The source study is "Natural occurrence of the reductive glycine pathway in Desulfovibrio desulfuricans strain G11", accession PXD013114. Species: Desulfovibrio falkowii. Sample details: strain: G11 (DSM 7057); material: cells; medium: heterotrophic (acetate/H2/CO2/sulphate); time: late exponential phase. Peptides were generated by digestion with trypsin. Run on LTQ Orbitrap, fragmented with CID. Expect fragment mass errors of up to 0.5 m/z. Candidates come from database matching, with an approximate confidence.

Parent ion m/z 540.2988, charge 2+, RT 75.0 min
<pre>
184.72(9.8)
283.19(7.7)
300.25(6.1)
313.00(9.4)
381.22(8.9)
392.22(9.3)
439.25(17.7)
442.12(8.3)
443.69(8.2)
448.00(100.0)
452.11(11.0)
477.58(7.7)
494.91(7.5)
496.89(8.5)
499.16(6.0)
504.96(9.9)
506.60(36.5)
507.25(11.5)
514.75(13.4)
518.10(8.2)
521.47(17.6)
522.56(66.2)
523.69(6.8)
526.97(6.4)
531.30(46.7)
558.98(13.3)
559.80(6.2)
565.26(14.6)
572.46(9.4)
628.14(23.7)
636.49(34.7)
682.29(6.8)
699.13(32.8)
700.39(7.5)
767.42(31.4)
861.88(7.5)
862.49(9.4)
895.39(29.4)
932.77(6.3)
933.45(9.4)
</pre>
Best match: ALQMALAYAK
How sure: 0.99
PTMs: none; Elemental formula: C49H82N12O13S; Precursor mass error: -1.3 ppm; Share of listed intensity explained: 56%; Bond coverage: 9 of 9; Protein match: Ketol-acid reductoisomerase (NADP(+)) (ilvC, A0ABQ0E4Z3); Organism: Desulfovibrio falkowii; Observed mass: 1078.583 Da
Annotation: 381.22 is y3, 452.11 is y4, 565.26 is y5, 283.19 is y5^2, 636.49 is y6, 767.42 is y7, 895.39 is y8, 448.00 is y8^2, 504.96 is y9^2, 313.00 is b3, 628.14 is b6, 699.13 is b7, 862.49 is b8, 933.45 is b9, 682.29 is b7-17, 531.30 is p-18^2